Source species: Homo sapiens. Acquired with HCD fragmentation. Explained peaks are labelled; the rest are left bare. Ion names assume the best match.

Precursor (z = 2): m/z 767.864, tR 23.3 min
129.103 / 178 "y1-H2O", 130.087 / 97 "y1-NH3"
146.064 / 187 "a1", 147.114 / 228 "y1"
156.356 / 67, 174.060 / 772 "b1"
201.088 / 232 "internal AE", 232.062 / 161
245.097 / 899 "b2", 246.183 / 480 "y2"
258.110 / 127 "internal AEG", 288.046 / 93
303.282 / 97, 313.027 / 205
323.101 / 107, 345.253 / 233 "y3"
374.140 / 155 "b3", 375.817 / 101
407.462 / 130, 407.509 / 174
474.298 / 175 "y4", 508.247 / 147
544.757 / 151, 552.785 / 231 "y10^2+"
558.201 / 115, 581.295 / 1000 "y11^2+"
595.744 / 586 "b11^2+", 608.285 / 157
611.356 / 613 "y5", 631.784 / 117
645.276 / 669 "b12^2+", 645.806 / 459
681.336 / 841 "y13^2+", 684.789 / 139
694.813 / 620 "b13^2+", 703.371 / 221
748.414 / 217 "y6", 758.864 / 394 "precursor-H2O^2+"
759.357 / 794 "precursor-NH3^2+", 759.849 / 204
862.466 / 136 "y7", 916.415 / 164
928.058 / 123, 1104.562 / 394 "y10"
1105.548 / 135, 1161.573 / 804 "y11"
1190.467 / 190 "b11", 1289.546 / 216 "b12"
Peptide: [+42.0106]-MAEGGGQNHHEVVK
Reliability: 99%
Mods: acetylation on the N-terminus
Calculated mass: 1533.6994 Da
Explained intensity: 78%
Protein match: Vascular endothelial growth factor A, long form (VEGFA, P15692)
Location: 209-222
Order taken from the database: G5-Q7